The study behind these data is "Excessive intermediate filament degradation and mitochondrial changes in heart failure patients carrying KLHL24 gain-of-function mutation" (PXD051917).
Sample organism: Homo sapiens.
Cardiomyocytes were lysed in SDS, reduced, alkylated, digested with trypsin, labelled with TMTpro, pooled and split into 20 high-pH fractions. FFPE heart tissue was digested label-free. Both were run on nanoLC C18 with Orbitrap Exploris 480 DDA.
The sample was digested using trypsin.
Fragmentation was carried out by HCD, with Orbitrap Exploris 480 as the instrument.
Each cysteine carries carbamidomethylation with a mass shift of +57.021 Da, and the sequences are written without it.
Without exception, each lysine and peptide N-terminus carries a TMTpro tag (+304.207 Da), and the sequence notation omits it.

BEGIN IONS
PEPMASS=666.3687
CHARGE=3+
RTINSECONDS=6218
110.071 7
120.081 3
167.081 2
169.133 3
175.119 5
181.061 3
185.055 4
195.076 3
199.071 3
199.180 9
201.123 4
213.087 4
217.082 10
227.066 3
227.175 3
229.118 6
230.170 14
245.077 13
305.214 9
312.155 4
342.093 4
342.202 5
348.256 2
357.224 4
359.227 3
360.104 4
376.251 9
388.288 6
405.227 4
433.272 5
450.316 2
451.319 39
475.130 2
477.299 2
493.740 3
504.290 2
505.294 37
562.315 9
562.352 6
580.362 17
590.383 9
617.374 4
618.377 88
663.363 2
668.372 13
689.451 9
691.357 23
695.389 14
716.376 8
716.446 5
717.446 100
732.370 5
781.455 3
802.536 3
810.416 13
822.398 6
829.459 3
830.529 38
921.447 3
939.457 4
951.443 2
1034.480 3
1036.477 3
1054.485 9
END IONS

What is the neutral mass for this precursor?
1996.084 Da = 3 × (m/z − 1.00728).

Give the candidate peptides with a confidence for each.
AELVLIDEDDEK (very high, 99%)

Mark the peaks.
m/z 199.180: internal-LI-CO
m/z 201.123: internal-ID-CO
m/z 217.082: internal-DE-CO
m/z 227.066: internal-DE-H2O
m/z 227.175: internal-LI
m/z 229.118: internal-ID
m/z 245.077: internal-DE
m/z 305.214: intact tag
m/z 342.093: internal-DED-H2O
m/z 342.202: internal-ELV
m/z 348.256: a1
m/z 360.104: internal-DED
m/z 376.251: b1
m/z 451.319: y1
m/z 475.130: internal-DEDD
m/z 477.299: a2
m/z 505.294: b2
m/z 562.352: y2-H2O
m/z 580.362: y2
m/z 590.383: a3
m/z 618.377: b3
m/z 689.451: a4
m/z 695.389: y3
m/z 717.446: b4
m/z 802.536: a5
m/z 810.416: y4
m/z 830.529: b5
m/z 921.447: y5-H2O
m/z 939.457: y5
m/z 1036.477: y6-H2O
m/z 1054.485: y6
Apparently also in the isolation window: GAEEM[Oxidation]ETVIPVDVMR, charge 3, m/z 666.01; its peaks: y1 175.119, y3 405.227, b2 433.272, b3 562.315, b4 691.357, y6 716.376, y7 829.459